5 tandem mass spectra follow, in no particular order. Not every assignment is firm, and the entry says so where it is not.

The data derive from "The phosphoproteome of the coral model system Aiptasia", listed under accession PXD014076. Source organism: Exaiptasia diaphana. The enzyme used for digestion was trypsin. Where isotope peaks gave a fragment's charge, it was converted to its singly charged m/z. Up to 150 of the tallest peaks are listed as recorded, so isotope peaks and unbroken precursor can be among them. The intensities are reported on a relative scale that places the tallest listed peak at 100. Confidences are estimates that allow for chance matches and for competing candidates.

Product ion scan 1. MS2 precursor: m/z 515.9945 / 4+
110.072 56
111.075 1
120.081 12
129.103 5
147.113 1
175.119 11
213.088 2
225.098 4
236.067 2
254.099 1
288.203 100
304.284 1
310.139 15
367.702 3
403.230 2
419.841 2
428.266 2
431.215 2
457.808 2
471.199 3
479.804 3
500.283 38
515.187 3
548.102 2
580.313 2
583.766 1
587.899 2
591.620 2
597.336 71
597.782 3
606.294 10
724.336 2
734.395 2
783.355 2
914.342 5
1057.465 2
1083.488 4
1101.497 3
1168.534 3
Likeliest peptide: KTRPTS(+79.97)QDFADHPPDLR
P(correct): 40%
Other possibilities: KT(+79.97)RPTSQDFADHPPDLR [30%]; KTRPT(+79.97)SQDFADHPPDLR [20%]
Fragment ions (first sequence): 110.072 is imm(H); 111.075 is imm(H) M+1; 120.081 is imm(F); 175.119 is y1; 213.088 is internal PD; 288.203 is y2; 310.139 is internal PPD; 367.702 is y6^2; 403.230 is y3; 471.199 is internal FADH; 500.283 is y4; 580.313 is y5-NH3; 597.336 is y5; 734.395 is y6

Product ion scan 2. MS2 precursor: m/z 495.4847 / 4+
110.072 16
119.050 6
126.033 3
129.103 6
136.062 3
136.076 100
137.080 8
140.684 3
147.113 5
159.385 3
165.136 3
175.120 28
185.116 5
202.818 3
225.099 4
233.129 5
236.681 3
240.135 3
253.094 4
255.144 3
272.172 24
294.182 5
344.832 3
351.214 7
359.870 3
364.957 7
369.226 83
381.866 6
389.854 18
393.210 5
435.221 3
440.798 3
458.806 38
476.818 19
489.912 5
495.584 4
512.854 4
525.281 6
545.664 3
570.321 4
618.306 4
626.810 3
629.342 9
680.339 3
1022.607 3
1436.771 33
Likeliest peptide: YGSHDS(+79.97)LPRKEPYPPR
P(correct): 70%
Other possibilities: YGS(+79.97)HDSLPRKEPYPPR [20%]
Fragment ions (first sequence): 110.072 is imm(H); 136.076 is imm(Y); 137.080 is imm(Y) M+1; 175.120 is y1; 185.116 is y3^2; 225.099 is internal SH; 253.094 is internal HD; 255.144 is y2-NH3; 272.172 is y2; 351.214 is y3-H2O; 369.226 is y3; 570.321 is y9^2; 626.810 is b11-H3PO4^2; 629.342 is y5; 1436.771 is y12-H3PO4

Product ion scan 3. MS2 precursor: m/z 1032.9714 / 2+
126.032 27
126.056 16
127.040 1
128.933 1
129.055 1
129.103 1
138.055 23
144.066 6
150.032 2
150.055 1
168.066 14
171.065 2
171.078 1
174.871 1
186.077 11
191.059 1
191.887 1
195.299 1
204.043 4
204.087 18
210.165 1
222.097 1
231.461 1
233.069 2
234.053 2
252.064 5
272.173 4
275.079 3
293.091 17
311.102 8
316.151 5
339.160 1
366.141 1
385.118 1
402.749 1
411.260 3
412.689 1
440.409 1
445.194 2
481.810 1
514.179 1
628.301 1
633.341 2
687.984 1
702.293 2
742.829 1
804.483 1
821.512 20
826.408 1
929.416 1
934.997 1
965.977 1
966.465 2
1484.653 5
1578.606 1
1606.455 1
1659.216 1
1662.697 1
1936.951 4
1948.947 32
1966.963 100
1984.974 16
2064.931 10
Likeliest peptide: (+42.01)-SSVEQESSSNS(+79.97)PPAKRPR
P(correct): 65%
Other possibilities: (+42.01)-SSVEQESS(+79.97)SNSPPAKRPR [5%]; (+42.01)-SSVEQES(+79.97)SSNSPPAKRPR [5%]; (+42.01)-SSVEQESSS(+79.97)NSPPAKRPR [5%]
Fragment ions (first sequence): 272.173 is y2; 316.151 is b3; 445.194 is b4; 633.341 is y12-H3PO4^2; 702.293 is b6; 804.483 is y7-NH3; 821.512 is y7; 826.408 is y15-H3PO4^2; 2064.931 is parent

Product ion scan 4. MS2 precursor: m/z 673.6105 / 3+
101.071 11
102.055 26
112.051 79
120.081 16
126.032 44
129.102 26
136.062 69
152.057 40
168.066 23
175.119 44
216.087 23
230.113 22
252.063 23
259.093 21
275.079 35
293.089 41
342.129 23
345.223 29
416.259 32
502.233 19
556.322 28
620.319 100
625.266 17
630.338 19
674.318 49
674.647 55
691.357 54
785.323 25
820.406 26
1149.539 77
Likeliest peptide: QTEEWETQS(+79.97)EAGM(+15.99)AAVR
P(correct): 60%
Other possibilities: QTEEWET(+79.97)QSEAGM(+15.99)AAVR [30%]
Fragment ions (first sequence): 101.071 is a1; 102.055 is imm(E); 175.119 is y1; 230.113 is b2; 342.129 is b3-NH3; 345.223 is y3; 416.259 is y4; 556.322 is y6-CH4SO; 620.319 is y6; 691.357 is y7; 785.323 is b6-H2O; 820.406 is y8

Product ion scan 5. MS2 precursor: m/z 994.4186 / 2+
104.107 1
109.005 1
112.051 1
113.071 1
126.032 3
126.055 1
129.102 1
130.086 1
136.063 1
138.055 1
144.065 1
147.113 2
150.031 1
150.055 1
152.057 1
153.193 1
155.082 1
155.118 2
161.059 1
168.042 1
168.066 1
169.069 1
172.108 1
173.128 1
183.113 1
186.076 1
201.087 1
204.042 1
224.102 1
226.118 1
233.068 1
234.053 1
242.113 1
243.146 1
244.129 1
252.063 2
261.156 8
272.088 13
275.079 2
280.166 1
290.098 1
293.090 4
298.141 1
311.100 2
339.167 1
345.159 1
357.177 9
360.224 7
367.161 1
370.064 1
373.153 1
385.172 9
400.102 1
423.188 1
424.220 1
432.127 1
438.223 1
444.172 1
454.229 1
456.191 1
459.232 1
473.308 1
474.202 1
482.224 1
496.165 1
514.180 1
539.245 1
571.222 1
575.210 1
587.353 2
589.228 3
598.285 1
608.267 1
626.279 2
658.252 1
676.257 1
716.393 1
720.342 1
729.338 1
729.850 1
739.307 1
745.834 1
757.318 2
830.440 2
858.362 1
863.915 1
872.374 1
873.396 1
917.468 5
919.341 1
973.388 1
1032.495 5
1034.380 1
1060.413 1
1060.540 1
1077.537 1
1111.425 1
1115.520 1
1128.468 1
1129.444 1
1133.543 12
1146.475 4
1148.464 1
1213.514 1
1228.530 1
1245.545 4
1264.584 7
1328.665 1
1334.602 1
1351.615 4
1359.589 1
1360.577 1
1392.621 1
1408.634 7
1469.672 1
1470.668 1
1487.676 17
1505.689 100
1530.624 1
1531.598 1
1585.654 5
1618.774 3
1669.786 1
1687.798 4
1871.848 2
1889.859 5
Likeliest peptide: SDS(+79.97)LPGSMTDSNENIVNK
P(correct): 70%
Other possibilities: S(+79.97)DSLPGSMTDSNENIVNK [30%]
Fragment ions (first sequence): 129.102 is y1-H2O; 130.086 is y1-NH3; 147.113 is y1; 155.082 is internal PG; 224.102 is internal PGS-H2O; 242.113 is internal PGS; 243.146 is y2-H2O; 244.129 is y2-NH3; 261.156 is y2; 272.088 is b3-H3PO4; 339.167 is internal ENI-H2O; 357.177 is internal ENI; 360.224 is y3; 370.064 is b3; 373.153 is internal PGSM; 385.172 is b4-H3PO4; 473.308 is y4; 474.202 is internal PGSMT; 482.224 is b5-H3PO4; 539.245 is b6-H3PO4; 587.353 is y5; 589.228 is internal PGSMTD; 626.279 is b7-H3PO4; 716.393 is y6; 757.318 is b8-H3PO4; 830.440 is y7; 858.362 is b9-H3PO4; 917.468 is y8; 973.388 is b10-H3PO4; 1032.495 is y9; 1133.543 is y10; 1264.584 is y11; 1351.615 is y12; 1408.634 is y13; 1487.676 is y14-H2O; 1505.689 is y14; 1530.624 is b15-H3PO4; 1618.774 is y15; 1687.798 is y16-H3PO4